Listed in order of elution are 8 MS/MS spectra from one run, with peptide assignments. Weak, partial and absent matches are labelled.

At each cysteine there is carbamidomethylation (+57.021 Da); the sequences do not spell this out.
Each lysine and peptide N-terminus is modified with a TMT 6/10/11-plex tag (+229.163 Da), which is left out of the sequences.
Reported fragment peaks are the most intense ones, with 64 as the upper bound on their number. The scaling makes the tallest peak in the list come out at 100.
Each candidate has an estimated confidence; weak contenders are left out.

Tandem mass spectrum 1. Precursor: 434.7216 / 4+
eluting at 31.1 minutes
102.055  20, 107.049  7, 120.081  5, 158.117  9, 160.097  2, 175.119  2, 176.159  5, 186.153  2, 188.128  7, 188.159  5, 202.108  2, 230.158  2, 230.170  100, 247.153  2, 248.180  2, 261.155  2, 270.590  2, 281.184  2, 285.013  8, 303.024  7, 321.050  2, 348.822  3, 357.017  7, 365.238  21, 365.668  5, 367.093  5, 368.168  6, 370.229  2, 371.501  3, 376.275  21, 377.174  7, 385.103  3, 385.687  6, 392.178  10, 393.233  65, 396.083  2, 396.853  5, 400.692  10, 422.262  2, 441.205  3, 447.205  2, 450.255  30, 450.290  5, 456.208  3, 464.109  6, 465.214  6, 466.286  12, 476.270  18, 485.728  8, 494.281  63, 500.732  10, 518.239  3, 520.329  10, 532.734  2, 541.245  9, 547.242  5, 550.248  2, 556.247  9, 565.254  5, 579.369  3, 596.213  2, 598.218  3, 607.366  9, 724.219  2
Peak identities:
y1 376.275
y3 520.329
y6++ 465.214
y7++ 500.732
y8++ 565.254
b1 393.233
b2 494.281
b3 607.366
y6-H2O++ 456.208
y8-H2O++ 556.247
b2-H2O 476.270
a1 365.238
a2 466.286
a3 579.369
Imm-E 102.055
whole tag 230.170
Peptide candidates:
1. YTIEAENQSGK + a potassium ion in place of a proton (+37.956 Da) (site open), fairly confident, 90%
Organism: Mus musculus | Precursor neutral mass: 1734.857 Da

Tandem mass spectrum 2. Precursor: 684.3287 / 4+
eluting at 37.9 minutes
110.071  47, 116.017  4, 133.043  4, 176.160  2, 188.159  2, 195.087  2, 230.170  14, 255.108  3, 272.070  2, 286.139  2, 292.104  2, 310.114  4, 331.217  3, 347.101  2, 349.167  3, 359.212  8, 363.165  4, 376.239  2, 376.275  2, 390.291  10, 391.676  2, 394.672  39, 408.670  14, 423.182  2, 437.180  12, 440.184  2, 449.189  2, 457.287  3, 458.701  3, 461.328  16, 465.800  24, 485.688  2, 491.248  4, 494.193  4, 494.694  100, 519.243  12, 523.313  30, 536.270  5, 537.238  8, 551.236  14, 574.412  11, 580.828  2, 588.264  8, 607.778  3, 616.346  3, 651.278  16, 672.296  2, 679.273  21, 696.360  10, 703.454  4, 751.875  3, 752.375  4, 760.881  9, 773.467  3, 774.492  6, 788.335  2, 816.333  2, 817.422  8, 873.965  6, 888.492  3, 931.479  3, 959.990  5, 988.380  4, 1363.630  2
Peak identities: no assignments
Peptide candidates: none found
Precursor neutral mass: 2733.286 Da

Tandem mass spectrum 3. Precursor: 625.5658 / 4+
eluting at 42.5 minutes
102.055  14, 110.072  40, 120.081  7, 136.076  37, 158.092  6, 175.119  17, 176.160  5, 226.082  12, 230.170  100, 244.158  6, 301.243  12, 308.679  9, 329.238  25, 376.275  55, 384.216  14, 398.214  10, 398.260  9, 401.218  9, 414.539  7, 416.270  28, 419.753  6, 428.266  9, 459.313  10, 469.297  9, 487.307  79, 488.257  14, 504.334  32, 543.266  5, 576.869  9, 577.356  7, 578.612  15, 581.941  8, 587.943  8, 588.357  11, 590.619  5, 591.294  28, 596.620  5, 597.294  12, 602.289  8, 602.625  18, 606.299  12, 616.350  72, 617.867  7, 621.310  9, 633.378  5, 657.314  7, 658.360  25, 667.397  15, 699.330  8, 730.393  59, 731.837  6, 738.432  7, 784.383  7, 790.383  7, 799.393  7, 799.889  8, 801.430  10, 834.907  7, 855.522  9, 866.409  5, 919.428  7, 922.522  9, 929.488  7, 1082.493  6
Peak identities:
y1 376.275
y2 504.334
y3 667.397
y4 738.432
y6 922.522
b1 329.238
b2 416.270
b3 487.307
b4 616.350
b5 730.393
b6 801.430
b8 929.488
y2-NH3++ 244.158
b2-H2O 398.260
b3-H2O 469.297
a1 301.243
a3 459.313
a4 588.357
parent-NH3++++ 621.310
Imm-E 102.055
Imm-Y 136.076
whole tag 230.170
Peptide candidates:
1. VSAENAAGLSEPSPPSAYQK with a calcium ion in place of two protons (+37.947 Da) (unlocalised), fairly confident, 90%
Organism: Mus musculus | Precursor neutral mass: 2498.234 Da

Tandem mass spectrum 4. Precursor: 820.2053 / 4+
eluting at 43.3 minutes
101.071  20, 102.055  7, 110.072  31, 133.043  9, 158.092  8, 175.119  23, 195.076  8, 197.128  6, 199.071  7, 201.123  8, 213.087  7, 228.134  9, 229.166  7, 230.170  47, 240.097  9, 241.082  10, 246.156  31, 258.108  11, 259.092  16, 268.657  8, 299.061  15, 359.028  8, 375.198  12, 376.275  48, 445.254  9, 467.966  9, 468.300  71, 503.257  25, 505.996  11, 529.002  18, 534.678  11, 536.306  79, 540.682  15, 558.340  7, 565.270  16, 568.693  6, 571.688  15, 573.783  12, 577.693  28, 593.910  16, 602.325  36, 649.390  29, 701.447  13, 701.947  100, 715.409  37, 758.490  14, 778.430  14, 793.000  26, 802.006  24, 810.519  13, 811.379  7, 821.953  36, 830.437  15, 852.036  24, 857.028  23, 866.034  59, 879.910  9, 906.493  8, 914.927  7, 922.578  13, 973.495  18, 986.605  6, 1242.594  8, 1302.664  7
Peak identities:
y1 175.119
y2 246.156
y3 375.198
y4 503.257
y5 602.325
y6 715.409
y7 830.437
y8 973.495
b4++ 593.910
b6++ 701.947
b6+++ 468.300
b7++ 758.490
b7+++ 505.996
b8++ 802.006
b9++ 866.034
b9+++ 577.693
b10++ 922.578
b11++ 986.605
y1-NH3 158.092
y11-CH4SO 1242.594
b8-H2O++ 793.000
b9-H2O++ 857.028
internal-IS 201.123
internal-VQ 228.134
internal-QE-H2O 240.097
internal-E[Methyl]D-H2O 241.082
internal-QE 258.108
internal-E[Methyl]D 259.092
Imm-Q 101.071
Imm-E 102.055
whole tag 230.170
Peptide candidates:
1. KKLETDISQIQGEM[Oxidation]E[Methyl]DIVQEAR, fairly confident, 85%
Error: +2.3 ppm | Bonds covered: 15 of 21 | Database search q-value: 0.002 | Precursor neutral mass: 3276.792 Da

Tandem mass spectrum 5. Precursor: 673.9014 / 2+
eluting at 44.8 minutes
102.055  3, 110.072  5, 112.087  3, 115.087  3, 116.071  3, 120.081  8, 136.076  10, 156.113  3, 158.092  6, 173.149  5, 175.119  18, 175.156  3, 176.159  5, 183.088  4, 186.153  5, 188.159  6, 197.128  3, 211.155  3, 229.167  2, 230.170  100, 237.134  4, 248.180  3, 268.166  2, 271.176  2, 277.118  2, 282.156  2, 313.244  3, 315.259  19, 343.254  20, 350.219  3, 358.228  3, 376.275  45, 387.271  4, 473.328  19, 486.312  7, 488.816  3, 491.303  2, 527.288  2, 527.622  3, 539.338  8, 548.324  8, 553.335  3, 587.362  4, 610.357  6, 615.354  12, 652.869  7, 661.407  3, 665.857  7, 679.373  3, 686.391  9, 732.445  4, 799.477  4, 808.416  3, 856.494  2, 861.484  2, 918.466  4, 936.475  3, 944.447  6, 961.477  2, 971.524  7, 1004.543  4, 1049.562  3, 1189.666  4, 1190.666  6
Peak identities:
y1 376.275
y2 491.303
y3 548.324
y4 661.407
y5 732.445
y6 861.484
y7 1004.543
b1 343.254
b2 486.312
b3 615.354
b4 686.391
b5 799.477
b6 856.494
b7 971.524
a1 315.259
a3 587.362
Imm-E 102.055
whole tag 230.170
Peptide candidates:
1. IE[Methyl]EALGDK, fairly confident, 90%
Error: +1.8 ppm | Bonds covered: 7 of 7 | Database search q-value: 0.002 | Organism: Mus musculus | Precursor neutral mass: 1345.788 Da

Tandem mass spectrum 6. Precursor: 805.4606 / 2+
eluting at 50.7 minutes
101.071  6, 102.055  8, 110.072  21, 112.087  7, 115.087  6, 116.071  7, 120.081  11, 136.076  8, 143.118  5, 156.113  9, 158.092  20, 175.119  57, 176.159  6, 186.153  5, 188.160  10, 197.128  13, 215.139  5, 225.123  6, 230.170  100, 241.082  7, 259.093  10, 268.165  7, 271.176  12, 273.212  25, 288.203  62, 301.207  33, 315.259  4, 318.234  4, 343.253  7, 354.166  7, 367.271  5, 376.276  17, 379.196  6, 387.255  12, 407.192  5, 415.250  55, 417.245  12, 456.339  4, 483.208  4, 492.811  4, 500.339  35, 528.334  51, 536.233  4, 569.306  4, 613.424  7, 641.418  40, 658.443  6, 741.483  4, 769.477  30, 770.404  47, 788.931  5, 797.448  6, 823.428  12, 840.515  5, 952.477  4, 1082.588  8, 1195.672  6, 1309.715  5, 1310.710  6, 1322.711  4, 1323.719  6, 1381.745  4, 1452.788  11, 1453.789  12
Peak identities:
y1 175.119
y2 288.203
y3 417.245
y6 770.404
y9 1082.588
y10 1195.672
y11 1309.715
b1 301.207
b2 415.250
b3 528.334
b4 641.418
b5 769.477
b6 840.515
b10 1322.711
y1-NH3 158.092
y2-NH3 271.176
y7-H2O 823.428
y8-NH3 952.477
a1 273.212
a2 387.255
a3 500.339
a4 613.424
a5 741.483
internal-E[Dehydrated]I-CO 197.128
internal-E[Dehydrated]I 225.123
internal-EE-H2O 241.082
internal-EE 259.093
internal-E[Dehydrated]IE 354.166
internal-E[Dehydrated]IEE 483.208
Imm-Q 101.071
Imm-E 102.055
Imm-R-NH3 112.087
whole tag 230.170
y11 13C 1310.710
b10 13C 1323.719
Peptide candidates:
1. ANLLQAE[Dehydrated]IEELR, tentative, 45%
2. ANLLQAEIE[Dehydrated]ELR, tentative, 45%
The doubt is over which residue is modified.
Precursor neutral mass: 1608.907 Da

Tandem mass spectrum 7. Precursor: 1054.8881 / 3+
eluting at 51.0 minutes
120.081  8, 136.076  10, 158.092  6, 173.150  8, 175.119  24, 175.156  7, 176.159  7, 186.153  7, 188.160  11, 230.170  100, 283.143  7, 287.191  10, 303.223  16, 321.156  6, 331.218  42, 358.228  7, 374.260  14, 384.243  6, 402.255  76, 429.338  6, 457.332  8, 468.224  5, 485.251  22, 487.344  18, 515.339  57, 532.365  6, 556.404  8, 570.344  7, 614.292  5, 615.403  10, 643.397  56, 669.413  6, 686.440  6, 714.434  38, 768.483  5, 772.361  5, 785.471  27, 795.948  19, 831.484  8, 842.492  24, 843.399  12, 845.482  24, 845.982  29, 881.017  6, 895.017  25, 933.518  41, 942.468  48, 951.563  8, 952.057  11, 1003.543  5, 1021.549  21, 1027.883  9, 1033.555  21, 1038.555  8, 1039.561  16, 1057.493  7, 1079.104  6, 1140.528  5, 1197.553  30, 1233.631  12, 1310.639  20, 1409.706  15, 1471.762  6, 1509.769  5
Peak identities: no assignments
Peptide candidates: not identified
Precursor neutral mass: 3161.642 Da

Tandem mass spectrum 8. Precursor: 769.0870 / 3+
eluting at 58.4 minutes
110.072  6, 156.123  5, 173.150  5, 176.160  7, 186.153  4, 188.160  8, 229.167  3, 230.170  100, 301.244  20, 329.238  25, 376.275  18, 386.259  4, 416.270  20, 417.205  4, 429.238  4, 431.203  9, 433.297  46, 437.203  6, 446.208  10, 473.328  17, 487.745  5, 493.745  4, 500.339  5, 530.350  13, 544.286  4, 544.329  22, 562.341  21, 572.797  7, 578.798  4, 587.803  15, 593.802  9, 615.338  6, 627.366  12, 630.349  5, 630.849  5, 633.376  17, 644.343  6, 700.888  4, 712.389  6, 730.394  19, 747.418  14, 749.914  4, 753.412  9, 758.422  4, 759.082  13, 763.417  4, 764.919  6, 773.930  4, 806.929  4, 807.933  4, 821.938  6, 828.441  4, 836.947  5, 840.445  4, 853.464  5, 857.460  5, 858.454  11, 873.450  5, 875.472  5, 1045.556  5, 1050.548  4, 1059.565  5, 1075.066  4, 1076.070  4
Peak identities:
y1 376.275
y2 433.297
y3 562.341
y4 633.376
y5 747.418
y6 875.472
b1 329.238
b2 416.270
b4 627.366
y3-H2O 544.329
y5-NH3 730.394
y6-H2O 857.460
y6-NH3 858.454
y6-H2O++ 429.238
a1 301.244
parent-NH3+++ 763.417
whole tag 230.170
Peptide candidates:
1. VSPNPELLSLLQNAEGK plus a calcium ion in place of two protons (+37.947 Da), site not determined, fairly confident, 90%
Organism: Mus musculus | Precursor neutral mass: 2304.239 Da

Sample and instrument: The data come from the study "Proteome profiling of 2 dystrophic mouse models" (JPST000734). The sample is from Mus musculus. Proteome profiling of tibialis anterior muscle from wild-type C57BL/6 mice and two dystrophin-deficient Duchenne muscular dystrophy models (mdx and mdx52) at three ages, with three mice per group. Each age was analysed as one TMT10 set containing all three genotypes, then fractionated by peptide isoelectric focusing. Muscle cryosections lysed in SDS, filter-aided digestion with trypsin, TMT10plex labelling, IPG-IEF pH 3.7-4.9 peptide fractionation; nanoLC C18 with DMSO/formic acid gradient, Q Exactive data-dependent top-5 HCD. The enzyme used for digestion was trypsin. Fragmentation was carried out by HCD, with Q Exactive as the instrument.